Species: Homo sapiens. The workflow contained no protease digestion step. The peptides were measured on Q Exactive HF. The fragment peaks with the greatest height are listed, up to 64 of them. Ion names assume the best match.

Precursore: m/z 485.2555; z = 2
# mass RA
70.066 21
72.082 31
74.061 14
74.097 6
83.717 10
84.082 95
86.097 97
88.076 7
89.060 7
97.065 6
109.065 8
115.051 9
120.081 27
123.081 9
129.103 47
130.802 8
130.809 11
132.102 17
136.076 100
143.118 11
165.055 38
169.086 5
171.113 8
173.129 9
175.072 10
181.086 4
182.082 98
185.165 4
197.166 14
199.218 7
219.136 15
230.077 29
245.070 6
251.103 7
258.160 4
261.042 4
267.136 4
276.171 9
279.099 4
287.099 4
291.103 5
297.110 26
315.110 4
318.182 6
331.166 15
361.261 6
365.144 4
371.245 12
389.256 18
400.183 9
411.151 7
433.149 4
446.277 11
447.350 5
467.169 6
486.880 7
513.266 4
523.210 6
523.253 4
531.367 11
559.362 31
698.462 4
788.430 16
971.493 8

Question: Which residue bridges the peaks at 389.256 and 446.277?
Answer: Difference 57.021, in line with glycine (G) (residue mass 57.021).

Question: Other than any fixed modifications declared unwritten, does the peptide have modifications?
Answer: No, nothing to report.

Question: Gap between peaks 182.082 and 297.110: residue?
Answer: The residue matching the gap of 115.028 is aspartate (D), residue mass 115.027.

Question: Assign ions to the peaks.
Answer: 182.082: y1; 297.110: y2; 411.151: y4; 276.171: b2; 389.256: b3; 446.277: b4; 559.362: b5; 788.430: b8; 279.099: y2-H2O; 258.160: b2-H2O; 371.245: b3-H2O; 361.261: a3; 531.367: a5; 115.051: int. GG; 143.118: int. IG-CO; 171.113: int. IG; 230.077: int. GGD; 318.182: int. FIG; 84.082: immonium K-NH3; 86.097: immonium L/I; 120.081: immonium F; 136.076: immonium Y

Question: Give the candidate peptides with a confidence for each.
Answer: KFIGIGGDY - 0.99

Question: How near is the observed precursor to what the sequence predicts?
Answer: The error is -0.3 ppm relative to the theoretical m/z of 485.2556.